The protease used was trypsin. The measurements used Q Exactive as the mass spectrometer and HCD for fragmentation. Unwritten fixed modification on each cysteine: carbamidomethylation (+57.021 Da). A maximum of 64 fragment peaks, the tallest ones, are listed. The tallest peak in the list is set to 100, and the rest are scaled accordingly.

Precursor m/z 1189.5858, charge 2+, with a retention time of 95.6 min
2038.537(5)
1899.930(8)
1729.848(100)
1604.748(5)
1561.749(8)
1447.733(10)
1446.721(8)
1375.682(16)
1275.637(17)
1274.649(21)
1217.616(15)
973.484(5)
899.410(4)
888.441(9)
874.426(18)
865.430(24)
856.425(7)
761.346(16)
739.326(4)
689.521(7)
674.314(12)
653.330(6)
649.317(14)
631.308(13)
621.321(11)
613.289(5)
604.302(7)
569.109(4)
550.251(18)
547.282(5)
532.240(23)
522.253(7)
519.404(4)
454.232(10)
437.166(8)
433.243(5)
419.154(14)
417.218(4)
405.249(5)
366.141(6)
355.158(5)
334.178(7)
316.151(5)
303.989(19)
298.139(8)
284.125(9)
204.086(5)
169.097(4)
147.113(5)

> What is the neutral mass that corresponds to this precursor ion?
The neutral mass is 2377.157 Da, from (m/z − 1.00728) × 2.

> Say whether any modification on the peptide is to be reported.
No, none.

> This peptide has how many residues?
It contains 23 residues.

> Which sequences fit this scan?
VSEYGLPADATGPFVLSGYSGYK 99%

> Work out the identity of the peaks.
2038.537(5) [?]
1899.930(8) [y19]
1729.848(100) [y17]
1604.748(5) [?]
1561.749(8) [y15]
1447.733(10) [y14 M+1]
1446.721(8) [y14]
1375.682(16) [y13]
1275.637(17) [?]
1274.649(21) [y12]
1217.616(15) [y11]
973.484(5) [y9]
899.410(4) [?]
888.441(9) [?]
874.426(18) [y8]
865.430(24) [y17^2]
856.425(7) [y8-H2O]
761.346(16) [y7]
739.326(4) [?]
689.521(7) [?]
674.314(12) [y6]
653.330(6) [?]
649.317(14) [b6]
631.308(13) [b6-H2O]
621.321(11) [a6]
613.289(5) [?]
604.302(7) [?]
569.109(4) [?]
550.251(18) [?]
547.282(5) [?]
532.240(23) [?]
522.253(7) [?]
519.404(4) [?]
454.232(10) [y4]
437.166(8) [internal SEYG]
433.243(5) [?]
419.154(14) [?]
417.218(4) [?]
405.249(5) [?]
366.141(6) [?]
355.158(5) [internal PADA]
334.178(7) [internal YGL]
316.151(5) [b3]
303.989(19) [?]
298.139(8) [b3-H2O]
284.125(9) [internal PAD]
204.086(5) [?]
169.097(4) [b2-H2O]
147.113(5) [y1]

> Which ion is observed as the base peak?
Peak m/z 1729.848 -> y17: the last 17 residues (PADATGPFVLSGYSGYK), charge 1+.

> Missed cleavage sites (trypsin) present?
None present.

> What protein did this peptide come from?
WD repeat-containing protein 91 (WDR91, Q2HJE1), residues 639 to 661.

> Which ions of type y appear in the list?
y1, y4, y6, y7, y8, y9, y11, y12, y13, y14, y15, y17 and y19.